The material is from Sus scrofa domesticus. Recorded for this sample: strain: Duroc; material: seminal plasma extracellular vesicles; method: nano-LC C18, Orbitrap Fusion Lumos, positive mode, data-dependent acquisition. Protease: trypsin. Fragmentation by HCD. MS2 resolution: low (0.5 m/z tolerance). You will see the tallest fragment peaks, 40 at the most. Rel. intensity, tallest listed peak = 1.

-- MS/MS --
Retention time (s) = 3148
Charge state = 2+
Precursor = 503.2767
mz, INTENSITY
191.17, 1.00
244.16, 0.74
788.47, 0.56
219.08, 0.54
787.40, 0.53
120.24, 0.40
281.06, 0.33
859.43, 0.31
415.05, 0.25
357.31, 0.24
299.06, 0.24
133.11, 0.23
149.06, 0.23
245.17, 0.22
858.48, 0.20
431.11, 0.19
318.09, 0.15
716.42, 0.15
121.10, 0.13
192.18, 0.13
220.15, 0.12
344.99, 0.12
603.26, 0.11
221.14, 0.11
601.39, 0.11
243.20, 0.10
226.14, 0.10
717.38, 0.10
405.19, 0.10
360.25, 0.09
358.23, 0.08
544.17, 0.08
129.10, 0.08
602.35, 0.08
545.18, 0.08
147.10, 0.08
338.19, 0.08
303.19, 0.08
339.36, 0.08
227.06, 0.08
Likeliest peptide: FAADMILPK (prob. 0.99)
Modifications: none
Formula: C47H76N10O12S
Error: +2.3 ppm
Intensity explained: 49%
Backbone bonds with an ion: 7 of 8
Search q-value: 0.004
Species: Sus scrofa
Stretches of unproven order: M5-I6
Matched peaks: y1 = 147.10 | y2 = 244.16 | y3 = 357.31 | y5 = 601.39 | y6 = 716.42 | y7 = 787.40 | y8 = 858.48 | b2 = 219.08 | b4 = 405.19 | b8 = 859.43 | y1-H2O = 129.10 | y2-H2O = 226.14 | a2 = 191.17 | y3 isotope = 358.23